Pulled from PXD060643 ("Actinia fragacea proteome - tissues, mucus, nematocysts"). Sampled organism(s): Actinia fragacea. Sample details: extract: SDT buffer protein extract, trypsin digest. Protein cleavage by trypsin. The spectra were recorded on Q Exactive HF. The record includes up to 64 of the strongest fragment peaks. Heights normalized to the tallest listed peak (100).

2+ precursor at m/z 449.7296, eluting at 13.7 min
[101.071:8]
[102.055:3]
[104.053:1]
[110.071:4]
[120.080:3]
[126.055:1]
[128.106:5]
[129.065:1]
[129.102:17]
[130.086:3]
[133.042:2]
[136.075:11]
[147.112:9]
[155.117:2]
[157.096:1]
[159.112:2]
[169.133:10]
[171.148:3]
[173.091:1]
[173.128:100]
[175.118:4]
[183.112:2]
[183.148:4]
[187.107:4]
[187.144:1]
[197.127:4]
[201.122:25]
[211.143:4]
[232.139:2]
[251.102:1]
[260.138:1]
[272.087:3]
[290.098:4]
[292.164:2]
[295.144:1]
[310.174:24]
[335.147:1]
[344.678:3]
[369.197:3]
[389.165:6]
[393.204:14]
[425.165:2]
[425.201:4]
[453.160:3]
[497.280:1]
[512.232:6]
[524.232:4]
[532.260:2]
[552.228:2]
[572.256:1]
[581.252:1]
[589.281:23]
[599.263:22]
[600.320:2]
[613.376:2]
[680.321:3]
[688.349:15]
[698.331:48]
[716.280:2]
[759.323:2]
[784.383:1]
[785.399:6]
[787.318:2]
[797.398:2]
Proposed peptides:
1. TVVSSDYK [confident, 99%]
Mods: none
Formula: C39H63N9O15
Share of listed intensity explained: 71%
Bonds covered: 7 of 7
Neutral mass: 897.445 Da
Marked peaks: 129.102 -> y1-H2O; 130.086 -> y1-NH3; 136.075 -> imm Y; 147.112 -> y1; 159.112 -> int VS-CO; 173.128 -> a2; 183.112 -> b2-H2O; 187.107 -> int VS; 201.122 -> b2; 272.087 -> int SSD-H2O; 290.098 -> int SSD; 292.164 -> y2-H2O; 310.174 -> y2; 389.165 -> int VSSD; 425.201 -> y3; 453.160 -> int SSDY; 512.232 -> y4; 581.252 -> y5-H2O; 589.281 -> b6; 599.263 -> y5; 680.321 -> y6-H2O; 698.331 -> y6; 797.398 -> y7